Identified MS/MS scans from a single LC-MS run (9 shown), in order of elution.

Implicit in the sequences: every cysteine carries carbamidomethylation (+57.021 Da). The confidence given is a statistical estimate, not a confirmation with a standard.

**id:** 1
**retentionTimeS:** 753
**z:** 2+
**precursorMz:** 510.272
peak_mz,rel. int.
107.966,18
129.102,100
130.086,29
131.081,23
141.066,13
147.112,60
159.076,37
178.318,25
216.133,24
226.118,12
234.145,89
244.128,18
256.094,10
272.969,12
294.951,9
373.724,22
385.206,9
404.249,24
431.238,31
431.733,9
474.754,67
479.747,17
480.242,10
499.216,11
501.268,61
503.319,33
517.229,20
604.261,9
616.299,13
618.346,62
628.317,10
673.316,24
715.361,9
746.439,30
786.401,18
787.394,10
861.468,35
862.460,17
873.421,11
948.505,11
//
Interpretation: ASDKDVGLSK, high, 99%
Molecular formula: C42H74N12O17
Calculated mass: 1018.5295 Da
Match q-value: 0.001
Residues whose order the peaks leave open: none
Ions assigned: [(129.102, "y1-H2O"), (234.145, "y2"), (474.754, "y9++"), (618.346, "y6"), (501.268, "precursor-H2O++"), (147.112, "y1"), (159.076, "b2"), (861.468, "y8"), (503.319, "y5"), (431.238, "y8++"), (746.439, "y7"), (130.086, "y1-NH3"), (216.133, "y2-H2O"), (673.316, "b7"), (404.249, "y4"), (131.081, "a2"), (373.724, "y7++"), (517.229, "b5"), (244.128, "internal DK"), (786.401, "b8"), (141.066, "b2-H2O"), (616.299, "b6"), (948.505, "y9"), (873.421, "b9"), (499.216, "b5-H2O"), (256.094, "b3-H2O"), (385.206, "internal DVGL")]

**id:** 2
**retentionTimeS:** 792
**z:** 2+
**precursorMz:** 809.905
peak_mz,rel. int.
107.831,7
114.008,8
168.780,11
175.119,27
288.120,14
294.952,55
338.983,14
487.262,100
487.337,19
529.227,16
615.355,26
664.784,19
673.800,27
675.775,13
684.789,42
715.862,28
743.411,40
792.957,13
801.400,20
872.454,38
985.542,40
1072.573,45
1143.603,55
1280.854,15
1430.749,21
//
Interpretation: STGTEASLEQKPSQR, high, 99%
Molecular formula: C65H111N21O27
Calculated mass: 1617.7958 Da
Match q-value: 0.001
Residues whose order the peaks leave open: S1-T2, G3-E5, P12-Q14
Ions assigned: [(487.262, "y4"), (1143.603, "y10"), (1072.573, "y9"), (743.411, "y6"), (985.542, "y8"), (872.454, "y7"), (715.862, "y13++"), (175.119, "y1"), (615.355, "y5"), (801.400, "precursor-NH3++"), (529.227, "b6-H2O"), (288.120, "internal GTE")]

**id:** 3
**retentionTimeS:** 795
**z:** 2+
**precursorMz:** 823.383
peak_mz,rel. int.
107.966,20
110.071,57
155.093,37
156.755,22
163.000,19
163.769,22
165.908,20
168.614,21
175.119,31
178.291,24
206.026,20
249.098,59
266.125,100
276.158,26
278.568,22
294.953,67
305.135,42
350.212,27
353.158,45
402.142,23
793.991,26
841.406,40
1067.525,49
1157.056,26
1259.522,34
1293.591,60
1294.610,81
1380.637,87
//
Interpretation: HQSPEPEPETANPGR, fairly high, 90%
Molecular formula: C68H104N22O26
Calculated mass: 1644.7492 Da
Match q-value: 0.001
Residues whose order the peaks leave open: H1-Q2, P4-E5, P6-E7, P8-G14
Ions assigned: [(266.125, "b2"), (1380.637, "y13"), (1293.591, "y12"), (249.098, "b2-NH3"), (110.071, "immonium H"), (1067.525, "y10"), (353.158, "b3"), (841.406, "y8"), (175.119, "y1")]

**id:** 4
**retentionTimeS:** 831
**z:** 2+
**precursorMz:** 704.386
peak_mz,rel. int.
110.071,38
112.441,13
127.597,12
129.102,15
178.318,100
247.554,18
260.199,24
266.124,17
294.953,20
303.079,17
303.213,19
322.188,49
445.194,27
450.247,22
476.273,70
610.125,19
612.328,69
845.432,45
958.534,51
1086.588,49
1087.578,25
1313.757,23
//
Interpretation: ALHQIEQGVERK, fairly high, 90%
Molecular formula: C60H102N20O19
Calculated mass: 1406.7630 Da
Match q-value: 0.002
Residues whose order the peaks leave open: A1-L2, I5-E10, R11-K12
Ions assigned: [(612.328, "y10++"), (958.534, "y8"), (322.188, "b3"), (1086.588, "y9"), (110.071, "immonium H"), (450.247, "b4"), (303.213, "y2"), (266.124, "internal HQ"), (129.102, "y1-H2O")]

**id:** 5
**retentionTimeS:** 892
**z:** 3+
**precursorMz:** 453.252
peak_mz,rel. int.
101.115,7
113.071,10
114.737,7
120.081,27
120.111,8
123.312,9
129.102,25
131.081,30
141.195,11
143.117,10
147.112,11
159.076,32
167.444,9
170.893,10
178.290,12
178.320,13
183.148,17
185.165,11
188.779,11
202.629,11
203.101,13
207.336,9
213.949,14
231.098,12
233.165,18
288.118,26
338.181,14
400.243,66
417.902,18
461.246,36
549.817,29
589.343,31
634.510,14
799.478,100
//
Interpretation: ASTEGIPIKGTQR, fairly high, 90%
Molecular formula: C57H100N18O20
Calculated mass: 1356.7361 Da
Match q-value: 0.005
Residues whose order the peaks leave open: A1-S2, E4-I6, P7-I8, G10-R13
Ions assigned: [(799.478, "y7"), (400.243, "y7++"), (461.246, "y4"), (159.076, "b2"), (589.343, "y5"), (131.081, "a2"), (549.817, "y10++"), (288.118, "internal TEG"), (203.101, "internal TE-CO"), (231.098, "internal TE")]

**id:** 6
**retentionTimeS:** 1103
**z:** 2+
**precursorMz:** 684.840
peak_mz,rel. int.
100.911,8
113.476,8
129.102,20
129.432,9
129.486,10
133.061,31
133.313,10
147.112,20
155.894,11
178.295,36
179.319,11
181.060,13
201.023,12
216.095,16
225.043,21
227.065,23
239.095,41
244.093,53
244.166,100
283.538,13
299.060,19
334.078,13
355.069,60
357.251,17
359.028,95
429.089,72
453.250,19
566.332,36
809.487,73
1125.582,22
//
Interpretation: DQDSNPNLQIPK, fairly high, 90%
Molecular formula: C57H93N17O22
Calculated mass: 1367.6681 Da
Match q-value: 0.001
Residues whose order the peaks leave open: D1-Q2, D3-N5, P6-Q9
Ions assigned: [(244.166, "y2"), (809.487, "y7"), (244.093, "b2"), (566.332, "internal PNLQI"), (227.065, "b2-NH3"), (1125.582, "y10"), (147.112, "y1"), (129.102, "y1-H2O"), (357.251, "y3"), (216.095, "a2")]

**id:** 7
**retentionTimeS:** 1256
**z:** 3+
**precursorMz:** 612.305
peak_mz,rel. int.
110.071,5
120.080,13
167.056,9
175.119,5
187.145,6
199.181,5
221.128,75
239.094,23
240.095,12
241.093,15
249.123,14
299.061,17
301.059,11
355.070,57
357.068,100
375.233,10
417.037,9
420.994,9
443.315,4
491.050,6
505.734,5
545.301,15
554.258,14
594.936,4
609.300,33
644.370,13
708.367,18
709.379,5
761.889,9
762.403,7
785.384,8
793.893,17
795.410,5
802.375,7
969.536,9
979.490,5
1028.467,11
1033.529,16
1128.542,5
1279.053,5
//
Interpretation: TFTLDHSPEVVSM(+15.99)VTR, fairly high, 90%
Molecular formula: C79H127N21O27S
Calculated mass: 1833.8931 Da
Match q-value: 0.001
Residues whose order the peaks leave open: T1-F2, T3-S7, P8-E9, S12-M13, V14-T15
Ions assigned: [(221.128, "a2"), (609.300, "y5"), (708.367, "y6"), (793.893, "y14++"), (1033.529, "y9"), (545.301, "y5-CH4SO"), (249.123, "b2"), (120.080, "immonium F"), (644.370, "y6-CH4SO"), (1028.467, "b9"), (375.233, "y3"), (761.889, "y14-CH4SO++"), (969.536, "y9-CH4SO"), (785.384, "y14-NH3++"), (802.375, "b7"), (505.734, "b9-H2O++"), (175.119, "y1"), (110.071, "immonium H")]

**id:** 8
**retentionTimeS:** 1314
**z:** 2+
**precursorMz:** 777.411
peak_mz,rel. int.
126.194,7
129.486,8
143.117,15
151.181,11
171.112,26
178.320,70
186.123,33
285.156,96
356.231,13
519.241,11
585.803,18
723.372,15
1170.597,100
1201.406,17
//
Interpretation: AVNVPGDGVLIADGEK, fairly high, 90%
Molecular formula: C67H112N18O24
Calculated mass: 1552.8097 Da
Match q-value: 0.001
Residues whose order the peaks leave open: A1-V2, P5-I11, A12-K16
Ions assigned: [(1170.597, "y12"), (285.156, "b3"), (171.112, "b2"), (585.803, "y12++"), (143.117, "a2"), (519.241, "y5")]

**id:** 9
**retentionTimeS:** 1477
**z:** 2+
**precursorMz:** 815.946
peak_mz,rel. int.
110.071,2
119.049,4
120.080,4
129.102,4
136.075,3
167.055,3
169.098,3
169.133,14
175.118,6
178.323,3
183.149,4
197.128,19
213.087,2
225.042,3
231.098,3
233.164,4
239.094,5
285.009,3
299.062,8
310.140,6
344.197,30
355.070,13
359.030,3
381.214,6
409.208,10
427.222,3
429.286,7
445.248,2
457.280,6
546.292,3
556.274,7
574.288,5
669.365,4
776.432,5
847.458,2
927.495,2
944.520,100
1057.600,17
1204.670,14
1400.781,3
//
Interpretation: ETPVFIPAPVEIYR, high, 99%
Molecular formula: C78H119N17O21
Calculated mass: 1629.8766 Da
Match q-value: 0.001
Residues whose order the peaks leave open: E1-T2, P3-V4, P9-Y13
Ions assigned: [(944.520, "y8"), (344.197, "internal PVF"), (197.128, "internal PV"), (1057.600, "y9"), (1204.670, "y10"), (169.133, "internal PV-CO"), (409.208, "b4-H2O"), (556.274, "b5-H2O"), (175.118, "y1"), (310.140, "b3-H2O"), (457.280, "internal PVFI"), (574.288, "b5"), (776.432, "y6"), (120.080, "immonium F"), (669.365, "b6-H2O"), (136.075, "immonium Y"), (1400.781, "y12"), (231.098, "b2"), (169.098, "internal PA"), (427.222, "b4"), (546.292, "a5"), (847.458, "y7"), (213.087, "b2-H2O"), (927.495, "y8-NH3")]

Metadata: Species of origin: Xenopus laevis. Replicating chromatin from Xenopus laevis egg extract was isolated in mid S-phase to test the role of DONSON in DNA replication. Extract was immunodepleted with control IgG or DONSON antibodies, and the chromatin proteome was analysed by mass spectrometry after gel fractionation. Proteolysis: trypsin. Analysis was carried out on Orbitrap Fusion Lumos.